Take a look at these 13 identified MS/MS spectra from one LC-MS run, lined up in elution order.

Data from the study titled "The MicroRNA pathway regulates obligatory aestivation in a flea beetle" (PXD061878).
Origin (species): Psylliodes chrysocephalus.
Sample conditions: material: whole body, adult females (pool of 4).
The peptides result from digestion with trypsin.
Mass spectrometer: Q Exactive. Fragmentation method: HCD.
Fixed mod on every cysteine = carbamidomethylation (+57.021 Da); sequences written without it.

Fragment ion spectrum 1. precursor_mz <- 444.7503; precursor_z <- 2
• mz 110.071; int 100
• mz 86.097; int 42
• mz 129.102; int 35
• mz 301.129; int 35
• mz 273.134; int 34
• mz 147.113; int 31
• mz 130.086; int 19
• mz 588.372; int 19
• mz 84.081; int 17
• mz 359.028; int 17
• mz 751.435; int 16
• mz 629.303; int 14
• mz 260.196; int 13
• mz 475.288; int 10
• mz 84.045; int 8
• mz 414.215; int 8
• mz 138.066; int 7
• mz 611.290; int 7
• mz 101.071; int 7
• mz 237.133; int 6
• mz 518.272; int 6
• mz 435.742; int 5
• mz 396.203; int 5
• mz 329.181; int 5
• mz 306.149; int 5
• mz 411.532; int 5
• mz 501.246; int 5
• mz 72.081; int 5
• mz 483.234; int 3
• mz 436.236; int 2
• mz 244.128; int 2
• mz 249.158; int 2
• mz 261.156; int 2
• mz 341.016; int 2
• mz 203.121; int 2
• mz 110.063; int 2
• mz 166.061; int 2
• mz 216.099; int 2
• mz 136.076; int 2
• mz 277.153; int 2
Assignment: HYISQIK
Confidence: 0.99
Modified residues: none
Precursor error: -0.5 ppm
Protein: Fatty acid synthase (PSYICH_LOCUS15116, A0A9P0DBQ1)
Interpreted peaks: 110.071: imm(H); 86.097: imm(L/I); 129.102: y1-H2O+; 301.129: b2+; 273.134: a2+; 147.113: y1+; 130.086: y1-NH3+; 588.372: y5+; 84.081: imm(K-NH3); 751.435: y6+; 629.303: b5+; 260.196: y2+; 475.288: y4+; 84.045: imm(Q-NH3); 414.215: b3+; 611.290: b5-H2O+; 101.071: imm(Q); 435.742: precursor-H2O++; 396.203: b3-H2O+; 329.181: int ISQ; 306.149: b5-H2O++; 501.246: b4+; 483.234: b4-H2O+; 436.236: precursor-NH3++; 249.158: int YI-CO; 216.099: int SQ; 136.076: imm(Y); 277.153: int YI

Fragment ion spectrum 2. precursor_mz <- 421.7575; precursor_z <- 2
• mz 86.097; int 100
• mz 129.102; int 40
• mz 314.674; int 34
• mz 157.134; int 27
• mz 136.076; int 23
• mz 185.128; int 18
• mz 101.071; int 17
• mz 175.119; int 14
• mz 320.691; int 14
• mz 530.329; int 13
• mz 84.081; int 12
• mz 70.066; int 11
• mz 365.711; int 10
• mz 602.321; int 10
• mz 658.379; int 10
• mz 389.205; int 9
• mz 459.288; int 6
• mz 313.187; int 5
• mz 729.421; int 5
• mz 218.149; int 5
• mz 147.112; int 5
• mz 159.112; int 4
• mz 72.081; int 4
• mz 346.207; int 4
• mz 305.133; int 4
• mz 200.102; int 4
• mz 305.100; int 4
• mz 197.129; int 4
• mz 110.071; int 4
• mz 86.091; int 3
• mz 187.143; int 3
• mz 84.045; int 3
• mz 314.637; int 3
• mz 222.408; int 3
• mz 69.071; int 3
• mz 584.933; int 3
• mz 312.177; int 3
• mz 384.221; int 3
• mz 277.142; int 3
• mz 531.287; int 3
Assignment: IAQALQAK
Confidence: 0.99
Modified residues: none
Precursor error: -2.0 ppm
Protein: Dolichyl-diphosphooligosaccharide--protein glycosyltransferase subunit 2 (PSYICH_LOCUS5376, A0A9P0CQR2)
Interpreted peaks: 86.097: imm(L/I); 129.102: y1-H2O+; 157.134: a2+; 185.128: b2+; 101.071: imm(Q); 530.329: y5+; 84.081: imm(K-NH3); 658.379: y6+; 459.288: y4+; 313.187: b3+; 729.421: y7+; 218.149: y2+; 147.112: y1+; 346.207: y3+; 200.102: int AQ; 84.045: imm(Q-NH3); 384.221: b4+

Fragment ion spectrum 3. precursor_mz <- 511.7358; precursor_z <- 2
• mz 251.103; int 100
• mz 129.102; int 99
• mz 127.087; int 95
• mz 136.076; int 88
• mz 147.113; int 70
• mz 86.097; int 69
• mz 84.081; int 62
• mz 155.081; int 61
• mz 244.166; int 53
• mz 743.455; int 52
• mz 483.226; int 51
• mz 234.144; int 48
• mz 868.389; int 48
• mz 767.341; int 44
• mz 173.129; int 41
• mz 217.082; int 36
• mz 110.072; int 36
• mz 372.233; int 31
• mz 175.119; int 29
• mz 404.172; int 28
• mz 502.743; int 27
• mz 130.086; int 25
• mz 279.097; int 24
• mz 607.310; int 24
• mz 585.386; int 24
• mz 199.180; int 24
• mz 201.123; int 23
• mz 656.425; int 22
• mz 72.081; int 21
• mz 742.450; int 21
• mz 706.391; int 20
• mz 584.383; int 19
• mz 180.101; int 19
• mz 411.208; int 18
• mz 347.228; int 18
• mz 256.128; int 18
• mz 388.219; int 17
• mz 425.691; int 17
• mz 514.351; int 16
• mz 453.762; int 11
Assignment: GPTCEMLSK
Confidence: 0.99
Modified residues: only the fixed ones
Precursor error: -0.2 ppm
Protein: omega-amidase (PSYICH_LOCUS385, A0A9P0CJT4)
Interpreted peaks: 129.102: y1-H2O+; 127.087: a2+; 147.113: y1+; 86.097: imm(L/I); 84.081: imm(K-NH3); 155.081: b2+; 483.226: y8++; 234.144: y2+; 868.389: y7+; 767.341: y6+; 130.086: y1-NH3+; 607.310: y5+; 347.228: y3+; 256.128: b3+; 425.691: y7-H2O++

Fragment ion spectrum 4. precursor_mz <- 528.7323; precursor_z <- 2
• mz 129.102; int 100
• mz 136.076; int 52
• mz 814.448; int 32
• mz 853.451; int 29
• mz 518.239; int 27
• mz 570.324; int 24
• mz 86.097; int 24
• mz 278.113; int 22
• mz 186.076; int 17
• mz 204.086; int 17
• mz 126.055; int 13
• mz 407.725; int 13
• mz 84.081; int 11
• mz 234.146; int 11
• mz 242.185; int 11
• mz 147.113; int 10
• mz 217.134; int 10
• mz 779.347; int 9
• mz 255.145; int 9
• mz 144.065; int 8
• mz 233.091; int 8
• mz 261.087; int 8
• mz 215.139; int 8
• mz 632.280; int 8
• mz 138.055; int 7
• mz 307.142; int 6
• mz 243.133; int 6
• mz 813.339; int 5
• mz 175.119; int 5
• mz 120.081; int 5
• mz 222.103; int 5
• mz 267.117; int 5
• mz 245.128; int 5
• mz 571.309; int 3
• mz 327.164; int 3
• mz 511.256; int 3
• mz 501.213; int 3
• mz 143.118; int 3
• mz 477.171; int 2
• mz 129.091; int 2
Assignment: YNFNPNCK
Confidence: 0.99
Modified residues: only the fixed ones
Precursor error: +0.6 ppm
Protein: Xylulose kinase (PSYICH_LOCUS7459, A0A9P0CWN6)
Interpreted peaks: 129.102: y1-H2O+; 136.076: imm(Y); 518.239: y4+; 278.113: b2+; 84.081: imm(K-NH3); 147.113: y1+; 779.347: y6+; 261.087: b2-NH3+; 632.280: y5+; 307.142: y2+; 120.081: imm(F); 501.213: y4-NH3+

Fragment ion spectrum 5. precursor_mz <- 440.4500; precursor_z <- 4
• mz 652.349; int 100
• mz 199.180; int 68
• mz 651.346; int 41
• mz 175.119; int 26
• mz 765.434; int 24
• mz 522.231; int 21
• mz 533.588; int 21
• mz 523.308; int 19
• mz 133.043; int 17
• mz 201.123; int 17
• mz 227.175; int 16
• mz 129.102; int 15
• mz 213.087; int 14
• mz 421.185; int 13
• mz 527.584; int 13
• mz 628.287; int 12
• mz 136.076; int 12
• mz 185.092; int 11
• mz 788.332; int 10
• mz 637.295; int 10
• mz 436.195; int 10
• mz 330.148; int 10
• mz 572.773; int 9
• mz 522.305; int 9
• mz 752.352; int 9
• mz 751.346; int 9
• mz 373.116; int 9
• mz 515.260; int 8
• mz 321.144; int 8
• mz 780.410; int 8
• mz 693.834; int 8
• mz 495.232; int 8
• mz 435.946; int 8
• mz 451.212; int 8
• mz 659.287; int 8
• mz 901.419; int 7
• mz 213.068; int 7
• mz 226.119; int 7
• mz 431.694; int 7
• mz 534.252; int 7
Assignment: CPDIEDKIEHTMDR
Confidence: 0.99
Modified residues: only the fixed ones
Precursor error: -0.2 ppm
Protein: Uncharacterized protein (PSYICH_LOCUS2983, A0A9P0CMK9)
Interpreted peaks: 175.119: y1+; 522.231: y4+; 533.588: y13+++; 133.043: a1+; 421.185: y3+; 628.287: y10-H2O++; 788.332: y6+; 637.295: y10++; 436.195: precursor-NH3++++; 330.148: y5++; 572.773: y9++; 751.346: y12++; 373.116: b3+; 515.260: y8++; 321.144: y5-H2O++; 693.834: y11++; 435.946: precursor-H2O++++; 451.212: y7++; 659.287: y5+; 901.419: y7+

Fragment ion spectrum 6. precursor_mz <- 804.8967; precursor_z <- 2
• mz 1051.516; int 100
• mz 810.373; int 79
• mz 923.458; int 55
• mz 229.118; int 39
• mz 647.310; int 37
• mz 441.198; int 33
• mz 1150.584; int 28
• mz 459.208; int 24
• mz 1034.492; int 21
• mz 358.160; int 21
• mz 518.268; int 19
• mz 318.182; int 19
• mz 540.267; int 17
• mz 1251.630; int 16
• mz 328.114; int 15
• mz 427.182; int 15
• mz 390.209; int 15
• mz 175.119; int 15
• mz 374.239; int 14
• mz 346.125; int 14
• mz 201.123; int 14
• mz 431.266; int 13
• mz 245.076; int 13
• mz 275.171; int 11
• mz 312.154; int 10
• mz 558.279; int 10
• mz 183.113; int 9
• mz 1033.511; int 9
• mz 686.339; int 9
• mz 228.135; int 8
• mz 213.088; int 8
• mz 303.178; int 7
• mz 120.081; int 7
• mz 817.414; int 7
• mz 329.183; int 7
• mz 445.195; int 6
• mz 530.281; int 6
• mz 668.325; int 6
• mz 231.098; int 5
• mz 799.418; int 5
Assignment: LDETVQLYEQSQR
Confidence: 0.99
Modified residues: none
Precursor error: -0.2 ppm
Protein: Paramyosin (PSYICH_LOCUS13448, A0A9P0GES1)
Interpreted peaks: 1051.516: y8+; 810.373: y6+; 923.458: y7+; 229.118: b2+; 647.310: y5+; 441.198: b4-H2O+; 1150.584: y9+; 459.208: b4+; 1034.492: y8-NH3+; 358.160: b3+; 518.268: y4+; 540.267: b5-H2O+; 1251.630: y10+; 328.114: int DET-H2O; 390.209: y3+; 175.119: y1+; 346.125: int DET; 201.123: a2+; 245.076: int DE; 558.279: b5+; 1033.511: y8-H2O+; 686.339: b6+; 228.135: int VQ; 213.088: int ET-H2O; 303.178: y2+; 329.183: int TVQ; 445.195: int DETV; 530.281: a5+; 668.325: b6-H2O+; 231.098: int ET; 799.418: b7+

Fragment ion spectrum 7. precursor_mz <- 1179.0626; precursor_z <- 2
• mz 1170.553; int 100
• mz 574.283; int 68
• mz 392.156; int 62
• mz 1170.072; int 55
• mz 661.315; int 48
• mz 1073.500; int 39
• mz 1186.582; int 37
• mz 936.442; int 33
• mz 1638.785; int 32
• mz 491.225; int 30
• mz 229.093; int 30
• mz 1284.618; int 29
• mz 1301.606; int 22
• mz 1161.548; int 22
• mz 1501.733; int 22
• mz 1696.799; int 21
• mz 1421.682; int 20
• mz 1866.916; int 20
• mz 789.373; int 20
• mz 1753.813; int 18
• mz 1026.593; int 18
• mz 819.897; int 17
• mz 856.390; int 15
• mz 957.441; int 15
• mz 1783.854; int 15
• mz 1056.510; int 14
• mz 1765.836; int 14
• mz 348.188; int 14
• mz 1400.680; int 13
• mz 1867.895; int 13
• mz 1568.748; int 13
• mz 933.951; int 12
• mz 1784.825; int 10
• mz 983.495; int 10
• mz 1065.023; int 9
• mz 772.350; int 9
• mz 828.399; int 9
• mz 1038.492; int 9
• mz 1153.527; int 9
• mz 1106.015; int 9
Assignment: NNYVLDHTVDIHFQSPENSK
Confidence: 0.99
Modified residues: none
Precursor error: +1.0 ppm
Protein: Apolipophorin (PSYICH_LOCUS3168, A0A9P0CET2)
Interpreted peaks: 1170.553: precursor-NH3++; 574.283: y5+; 392.156: b3+; 661.315: y6+; 1073.500: y9+; 1186.582: y10+; 936.442: y8+; 1638.785: y14+; 491.225: b4+; 229.093: b2+; 1284.618: b11+; 1301.606: y11+; 1501.733: y13+; 1696.799: b14+; 1421.682: b12+; 789.373: y7+; 1753.813: y15+; 819.897: y14++; 856.390: b7+; 957.441: b8+; 1783.854: b15+; 1056.510: b9+; 1765.836: b15-H2O+; 348.188: y3+; 1400.680: y12+; 1568.748: b13+; 933.951: y16++; 983.495: y17++; 1065.023: y18++; 772.350: y7-NH3+; 828.399: a7+; 1038.492: b9-H2O+; 1153.527: b10-H2O+; 1106.015: b19++

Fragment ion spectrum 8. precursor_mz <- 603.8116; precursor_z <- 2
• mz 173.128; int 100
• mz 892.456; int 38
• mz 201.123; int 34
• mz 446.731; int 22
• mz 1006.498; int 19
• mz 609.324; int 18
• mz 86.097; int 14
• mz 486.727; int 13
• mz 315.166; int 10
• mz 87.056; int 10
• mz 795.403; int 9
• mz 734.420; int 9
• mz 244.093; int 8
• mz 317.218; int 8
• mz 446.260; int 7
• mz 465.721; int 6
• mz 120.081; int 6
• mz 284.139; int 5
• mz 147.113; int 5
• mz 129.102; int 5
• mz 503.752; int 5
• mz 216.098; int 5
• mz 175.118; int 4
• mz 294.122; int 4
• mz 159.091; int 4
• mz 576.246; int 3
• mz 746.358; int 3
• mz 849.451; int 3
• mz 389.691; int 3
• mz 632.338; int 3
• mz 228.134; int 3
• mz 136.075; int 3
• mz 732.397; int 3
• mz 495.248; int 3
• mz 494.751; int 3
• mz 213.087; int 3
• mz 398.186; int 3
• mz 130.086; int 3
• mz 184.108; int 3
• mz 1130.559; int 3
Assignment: SINPWYEGLK
Confidence: 0.99
Modified residues: none
Precursor error: +0.5 ppm
Protein: Translocator protein (PSYICH_LOCUS15644, A0A9P0GL14)
Interpreted peaks: 173.128: a2+; 892.456: y7+; 201.123: b2+; 446.731: y7++; 1006.498: y8+; 609.324: y5+; 86.097: imm(L/I); 315.166: b3+; 87.056: imm(N); 795.403: y6+; 317.218: y3+; 446.260: y4+; 284.139: int PW; 147.113: y1+; 129.102: y1-H2O+; 503.752: y8++; 159.091: imm(W); 576.246: int PWYE; 389.691: y6-NH3++; 228.134: int IN; 136.075: imm(Y); 495.248: y8-H2O++ 13C; 494.751: y8-H2O++; 130.086: y1-NH3+

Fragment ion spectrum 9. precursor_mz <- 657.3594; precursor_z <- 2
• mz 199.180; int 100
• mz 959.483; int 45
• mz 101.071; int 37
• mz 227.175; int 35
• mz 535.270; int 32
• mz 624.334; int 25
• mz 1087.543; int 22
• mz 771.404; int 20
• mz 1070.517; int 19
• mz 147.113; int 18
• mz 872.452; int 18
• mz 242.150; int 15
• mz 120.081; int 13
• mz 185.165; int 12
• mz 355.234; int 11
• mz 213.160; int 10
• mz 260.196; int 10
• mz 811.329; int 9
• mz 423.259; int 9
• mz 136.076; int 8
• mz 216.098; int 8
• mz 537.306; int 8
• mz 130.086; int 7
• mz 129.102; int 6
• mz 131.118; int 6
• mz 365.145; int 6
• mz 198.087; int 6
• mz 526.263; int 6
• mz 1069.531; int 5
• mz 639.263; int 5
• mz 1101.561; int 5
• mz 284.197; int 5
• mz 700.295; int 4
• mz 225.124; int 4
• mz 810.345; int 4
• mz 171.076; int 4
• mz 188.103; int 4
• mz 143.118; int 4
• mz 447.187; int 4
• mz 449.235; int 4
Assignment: LLQSTFSNYIK
Confidence: 0.99
Modified residues: none
Precursor error: +1.2 ppm
Protein: Uncharacterized protein (PSYICH_LOCUS4384, A0A9P0CR35)
Interpreted peaks: 199.180: a2+; 959.483: y8+; 101.071: imm(Q); 227.175: b2+; 535.270: y9-H2O++; 624.334: y5+; 1087.543: y9+; 771.404: y6+; 1070.517: y9-NH3+; 147.113: y1+; 872.452: y7+; 242.150: int LQ; 120.081: imm(F); 355.234: b3+; 260.196: y2+; 423.259: y3+; 136.076: imm(Y); 216.098: int QS; 537.306: y4+; 130.086: y1-NH3+; 129.102: y1-H2O+; 365.145: int SNY; 198.087: int QS-H2O; 1069.531: y9-H2O+; 188.103: int QS-CO

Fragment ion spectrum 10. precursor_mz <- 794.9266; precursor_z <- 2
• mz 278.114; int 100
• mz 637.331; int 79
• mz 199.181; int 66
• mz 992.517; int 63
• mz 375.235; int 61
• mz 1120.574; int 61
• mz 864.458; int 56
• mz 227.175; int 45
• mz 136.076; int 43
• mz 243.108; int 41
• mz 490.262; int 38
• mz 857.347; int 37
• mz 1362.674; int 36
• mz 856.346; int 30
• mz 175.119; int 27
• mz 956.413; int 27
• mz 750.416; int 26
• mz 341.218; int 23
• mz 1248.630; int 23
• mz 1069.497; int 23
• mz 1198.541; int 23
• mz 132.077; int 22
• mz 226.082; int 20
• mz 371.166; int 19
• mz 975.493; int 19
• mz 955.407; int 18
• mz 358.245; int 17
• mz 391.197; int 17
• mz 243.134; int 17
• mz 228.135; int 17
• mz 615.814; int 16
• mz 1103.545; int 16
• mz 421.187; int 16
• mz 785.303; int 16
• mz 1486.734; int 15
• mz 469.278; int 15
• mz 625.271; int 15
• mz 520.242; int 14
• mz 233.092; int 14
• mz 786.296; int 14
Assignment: ILNQQQNIFDSLR
Confidence: 0.99
Modified residues: none
Precursor error: +1.1 ppm
Protein: Vitellogenin (PSYICH_LOCUS4678, A0A9P0GB72)
Interpreted peaks: 637.331: y5+; 199.181: a2+; 992.517: y8+; 375.235: y3+; 1120.574: y9+; 864.458: y7+; 227.175: b2+; 243.108: int NQ; 490.262: y4+; 1362.674: y11+; 175.119: y1+; 750.416: y6+; 341.218: b3+; 1248.630: y10+; 371.166: int NQQ; 975.493: y8-NH3+; 228.135: int LN; 615.814: y10-H2O++; 1103.545: y9-NH3+; 469.278: b4+

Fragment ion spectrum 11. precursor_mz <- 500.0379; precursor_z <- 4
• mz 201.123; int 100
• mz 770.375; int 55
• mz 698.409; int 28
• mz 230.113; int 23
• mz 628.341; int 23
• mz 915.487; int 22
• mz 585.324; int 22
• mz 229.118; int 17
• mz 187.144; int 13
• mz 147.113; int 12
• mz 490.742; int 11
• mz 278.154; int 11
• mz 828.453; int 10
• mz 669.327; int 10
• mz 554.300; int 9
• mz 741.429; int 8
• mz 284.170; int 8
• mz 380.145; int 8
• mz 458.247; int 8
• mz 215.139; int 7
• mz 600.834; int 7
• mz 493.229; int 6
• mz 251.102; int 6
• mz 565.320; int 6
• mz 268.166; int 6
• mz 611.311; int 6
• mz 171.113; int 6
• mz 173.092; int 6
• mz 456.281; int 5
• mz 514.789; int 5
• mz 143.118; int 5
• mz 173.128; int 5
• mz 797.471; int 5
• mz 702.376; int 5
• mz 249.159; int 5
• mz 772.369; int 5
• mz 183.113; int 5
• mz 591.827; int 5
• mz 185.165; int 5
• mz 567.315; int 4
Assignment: KVDLEIVATLSSLGSSIHK
Confidence: 0.99
Modified residues: none
Precursor error: +1.0 ppm
Protein: Adenylosuccinate lyase (PSYICH_LOCUS4437, A0A9P0CN10)
Interpreted peaks: 698.409: b6+; 628.341: y6+; 915.487: y9+; 585.324: b5+; 147.113: y1+; 828.453: y8+; 554.300: y5-NH3+; 741.429: y7+; 284.170: y2+; 458.247: y9++; 600.834: y12++; 565.320: y11++; 611.311: y6-NH3+; 456.281: b4+; 514.789: y10++; 797.471: b7+; 591.827: y12-H2O++; 567.315: b5-H2O+

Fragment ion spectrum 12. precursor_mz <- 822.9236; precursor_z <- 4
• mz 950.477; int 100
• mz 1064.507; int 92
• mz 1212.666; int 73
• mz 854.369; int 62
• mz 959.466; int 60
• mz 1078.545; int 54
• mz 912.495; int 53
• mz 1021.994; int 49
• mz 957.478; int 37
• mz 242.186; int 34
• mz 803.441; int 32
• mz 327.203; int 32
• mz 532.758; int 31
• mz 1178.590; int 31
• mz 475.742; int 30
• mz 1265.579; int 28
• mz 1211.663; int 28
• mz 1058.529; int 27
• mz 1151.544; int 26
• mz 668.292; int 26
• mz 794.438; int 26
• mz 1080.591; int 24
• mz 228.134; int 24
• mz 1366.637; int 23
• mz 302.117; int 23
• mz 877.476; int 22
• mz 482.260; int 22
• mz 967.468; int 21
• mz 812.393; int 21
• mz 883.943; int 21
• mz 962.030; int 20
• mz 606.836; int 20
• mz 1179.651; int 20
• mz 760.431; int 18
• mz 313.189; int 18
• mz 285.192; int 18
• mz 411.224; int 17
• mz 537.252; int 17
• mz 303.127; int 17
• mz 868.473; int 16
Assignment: LKPDVFLHQQLAQSFAVTNSPIWMDSSTK
Confidence: 0.90
Modified residues: none
Precursor error: +0.1 ppm
Protein: Xylulose kinase (PSYICH_LOCUS7459, A0A9P0CWN6)
Interpreted peaks: 1064.507: y9+; 854.369: y7+; 912.495: b16++; 242.186: b2+; 803.441: b14++; 532.758: y9++; 1265.579: y11+; 1151.544: y10+; 668.292: y6+; 794.438: b14-H2O++; 1366.637: y12+; 962.030: b17++; 313.189: int QLA; 537.252: y5+

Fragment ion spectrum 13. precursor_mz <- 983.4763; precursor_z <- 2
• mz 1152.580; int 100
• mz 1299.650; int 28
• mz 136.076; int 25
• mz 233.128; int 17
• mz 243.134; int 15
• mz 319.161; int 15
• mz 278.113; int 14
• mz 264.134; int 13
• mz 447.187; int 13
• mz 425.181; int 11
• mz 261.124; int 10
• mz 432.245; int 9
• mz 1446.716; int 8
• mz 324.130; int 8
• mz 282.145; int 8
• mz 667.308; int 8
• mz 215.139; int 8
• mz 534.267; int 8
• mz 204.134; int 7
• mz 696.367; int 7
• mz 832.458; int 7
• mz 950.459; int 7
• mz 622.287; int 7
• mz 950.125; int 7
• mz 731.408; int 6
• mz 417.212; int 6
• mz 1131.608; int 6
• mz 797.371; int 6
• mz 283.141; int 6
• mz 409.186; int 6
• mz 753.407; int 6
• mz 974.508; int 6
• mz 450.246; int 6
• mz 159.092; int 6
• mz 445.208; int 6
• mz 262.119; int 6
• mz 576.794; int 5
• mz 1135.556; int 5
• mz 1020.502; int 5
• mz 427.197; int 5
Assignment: LEYNFFPNSTGFVQFR
Confidence: 0.90
Modified residues: none
Precursor error: -2.1 ppm
Protein: Farnesoic acid O-methyl transferase domain-containing protein (PSYICH_LOCUS7491, A0A9P0CVC4)
Interpreted peaks: 1152.580: y10+; 1299.650: y11+; 136.076: imm(Y); 243.134: b2+; 278.113: int YN; 425.181: int YNF; 1446.716: y12+; 667.308: b5+; 215.139: a2+; 409.186: int NFF; 753.407: y6+; 450.246: y3+; 262.119: int NF; 576.794: y10++; 1135.556: y10-NH3+